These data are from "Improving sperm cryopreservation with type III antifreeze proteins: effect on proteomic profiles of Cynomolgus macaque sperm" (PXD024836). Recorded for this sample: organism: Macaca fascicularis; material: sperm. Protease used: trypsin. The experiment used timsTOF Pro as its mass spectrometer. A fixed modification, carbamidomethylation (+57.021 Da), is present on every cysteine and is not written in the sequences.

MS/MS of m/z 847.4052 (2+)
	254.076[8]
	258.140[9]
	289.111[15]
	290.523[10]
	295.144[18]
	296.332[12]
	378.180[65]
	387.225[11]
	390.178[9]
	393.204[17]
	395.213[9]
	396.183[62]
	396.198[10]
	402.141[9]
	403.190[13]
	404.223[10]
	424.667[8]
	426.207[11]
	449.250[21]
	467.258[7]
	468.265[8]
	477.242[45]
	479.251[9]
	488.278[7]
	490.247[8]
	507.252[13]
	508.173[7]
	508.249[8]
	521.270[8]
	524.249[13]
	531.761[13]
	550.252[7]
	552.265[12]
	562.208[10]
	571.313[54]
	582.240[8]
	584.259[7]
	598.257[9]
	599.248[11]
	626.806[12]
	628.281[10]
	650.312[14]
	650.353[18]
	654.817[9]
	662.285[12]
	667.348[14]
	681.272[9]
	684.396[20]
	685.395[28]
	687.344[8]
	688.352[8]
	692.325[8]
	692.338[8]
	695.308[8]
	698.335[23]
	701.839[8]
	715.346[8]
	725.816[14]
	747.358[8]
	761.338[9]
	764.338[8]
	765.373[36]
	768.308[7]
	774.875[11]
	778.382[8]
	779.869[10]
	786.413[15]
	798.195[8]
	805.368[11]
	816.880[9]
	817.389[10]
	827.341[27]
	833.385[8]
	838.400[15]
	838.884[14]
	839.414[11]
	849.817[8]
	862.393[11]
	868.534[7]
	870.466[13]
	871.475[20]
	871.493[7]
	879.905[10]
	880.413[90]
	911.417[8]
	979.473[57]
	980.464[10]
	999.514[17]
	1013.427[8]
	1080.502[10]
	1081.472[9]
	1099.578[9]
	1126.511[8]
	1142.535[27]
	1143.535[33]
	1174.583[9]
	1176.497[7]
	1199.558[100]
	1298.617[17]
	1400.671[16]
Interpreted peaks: 295.14 -> b2 | 378.18 -> b3-H2O | 396.20 -> b3 | 404.22 -> y3-NH3 | 477.24 -> b4-H2O | 490.25 -> y8++ | 650.35 -> y5 | 687.34 -> a6 | 715.35 -> b6 | 765.37 -> y13-NH3++ | 838.40 -> precursor-H2O++ | 838.88 -> precursor-NH3++ | 862.39 -> y7-H2O | 880.41 -> y7 | 911.42 -> b8-H2O | 979.47 -> y8 | 1142.54 -> y9 | 1143.54 -> y9 isotope | 1199.56 -> y10 | 1298.62 -> y11
Top hit: FFTVGYVDDTQFVR (99%)
Calculated monoisotopic mass: 1692.8148 Da | Mass error: -11.2 ppm | Matched intensity: 38% | Cleavages seen: 7 of 13 | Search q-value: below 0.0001 | Residues whose order the peaks leave open: T10-R14